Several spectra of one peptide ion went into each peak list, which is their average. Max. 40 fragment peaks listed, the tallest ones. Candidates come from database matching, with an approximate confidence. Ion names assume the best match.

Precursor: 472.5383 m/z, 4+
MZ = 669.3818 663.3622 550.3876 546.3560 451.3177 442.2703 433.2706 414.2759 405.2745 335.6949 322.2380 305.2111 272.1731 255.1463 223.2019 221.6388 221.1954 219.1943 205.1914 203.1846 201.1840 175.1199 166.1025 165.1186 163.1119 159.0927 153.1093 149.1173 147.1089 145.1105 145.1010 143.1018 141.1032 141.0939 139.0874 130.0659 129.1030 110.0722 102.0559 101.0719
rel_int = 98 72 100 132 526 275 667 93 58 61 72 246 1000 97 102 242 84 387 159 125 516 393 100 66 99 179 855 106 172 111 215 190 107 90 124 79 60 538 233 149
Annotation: 451.3177 y1+ +K[+304.2054], 550.3876 y2+ +V, 433.2706 b1+ +[+304.2054]-Q, 546.3560 b2+ +L, 669.3818 b6++, 405.2745 a1+, 101.0719 immonium Q, 102.0559 immonium E, 305.2111 intact tag
Best match: [+304.2054]-QLEK[+304.2054]DDVK[+304.2054]
How sure: almost certain, 99%
PTMs: an iTRAQ 8-plex tag on the N-terminus, an iTRAQ 8-plex tag on K4 and an iTRAQ 8-plex tag on K8 | Molecular formula: C62[13C]21H143N20[15N]3O25 | Monoisotopic mass: 1886.1241 Da | Matched intensity: 25% | Bonds covered: 4 of 7 | Order not shown by the fragments: E3-D6

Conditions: Sample from Escherichia coli. Method used for fragmentation: HCD.